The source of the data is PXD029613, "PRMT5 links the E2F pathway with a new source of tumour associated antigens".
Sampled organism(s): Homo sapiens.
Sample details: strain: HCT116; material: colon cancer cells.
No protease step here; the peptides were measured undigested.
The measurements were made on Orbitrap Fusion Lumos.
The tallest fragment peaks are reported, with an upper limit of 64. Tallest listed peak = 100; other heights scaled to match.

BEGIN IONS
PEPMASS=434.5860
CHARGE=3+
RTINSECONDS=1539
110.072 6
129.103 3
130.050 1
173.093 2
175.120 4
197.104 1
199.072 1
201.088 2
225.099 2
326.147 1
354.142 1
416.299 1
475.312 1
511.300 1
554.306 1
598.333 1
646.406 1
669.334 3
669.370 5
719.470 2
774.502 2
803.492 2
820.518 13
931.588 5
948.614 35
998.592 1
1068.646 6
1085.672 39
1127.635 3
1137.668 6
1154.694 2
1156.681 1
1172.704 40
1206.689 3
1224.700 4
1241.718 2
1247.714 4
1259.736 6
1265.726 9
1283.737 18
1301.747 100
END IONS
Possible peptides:
  [+42.0106]-SSHKTFRIKR (99%)
Chemical formula: C57H96N20O15; Explained intensity: 77%; Taxon: Homo sapiens; Neutral mass: 1300.736 Da; Residues whose order the peaks leave open: F6-R7, I8-K9
Peak assignments: 175.12: y1, 416.30: y3, 719.47: y5, 820.52: y6, 948.61: y7, 1085.67: y8, 1172.70: y9, 130.05: b1, 354.14: b3, 1127.64: b9, 803.49: y6-17, 931.59: y7-17, 1068.65: y8-17, 1154.69: y9-18, 199.07: b2-18, 326.15: a3, 1301.75: precursor, 197.10: int SH-28, 225.10: int SH, 110.07: imm H